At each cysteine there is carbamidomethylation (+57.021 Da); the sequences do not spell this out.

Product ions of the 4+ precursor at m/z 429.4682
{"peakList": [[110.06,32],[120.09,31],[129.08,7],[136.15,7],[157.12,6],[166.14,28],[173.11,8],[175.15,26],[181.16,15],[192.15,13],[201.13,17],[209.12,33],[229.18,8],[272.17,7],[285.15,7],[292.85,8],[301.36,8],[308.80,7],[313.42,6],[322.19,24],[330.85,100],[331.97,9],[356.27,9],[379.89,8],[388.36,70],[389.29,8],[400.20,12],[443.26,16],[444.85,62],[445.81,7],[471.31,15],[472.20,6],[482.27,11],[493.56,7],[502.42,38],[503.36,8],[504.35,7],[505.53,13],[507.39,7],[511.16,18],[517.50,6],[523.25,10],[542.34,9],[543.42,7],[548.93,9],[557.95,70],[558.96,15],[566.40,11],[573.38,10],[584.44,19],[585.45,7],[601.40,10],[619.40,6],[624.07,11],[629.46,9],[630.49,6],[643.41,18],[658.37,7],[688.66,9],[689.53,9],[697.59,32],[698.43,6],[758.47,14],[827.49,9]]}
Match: LAHFDQDIDTVERR
ID confidence: firm
Molecular formula: C73H115N23O25
Monoisotopic mass: 1713.8434 Da
Share of listed intensity explained: 56%
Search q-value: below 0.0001
Protein: ATPase, AAA family protein (TGME49_234420, A0A125YNK2)
Residues: 558-571
Taxon: Toxoplasma gondii
Marked peaks: {"110.06": "imm(H)", "120.09": "imm(F)", "166.14": "y2++", "175.15": "y1", "292.85": "b5++", "322.19": "b3", "330.85": "y5++", "388.36": "y6++", "443.26": "y3-NH3", "444.85": "y7++", "502.42": "y8++", "511.16": "y12+++", "542.34": "y4-NH3", "566.40": "y9++ or b5-H2O", "584.44": "b5", "585.45": "b5 iso1", "619.40": "b11-H2O++", "624.07": "y10++", "643.41": "y5-NH3", "697.59": "y11++", "758.47": "y6-NH3", "827.49": "b7"}

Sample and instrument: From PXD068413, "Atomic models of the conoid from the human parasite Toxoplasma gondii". Taxonomy: Toxoplasma gondii. Cleavage enzyme: trypsin. Spectra were acquired on Orbitrap Eclipse. Fragment masses are of low resolution, good to about 0.5 m/z.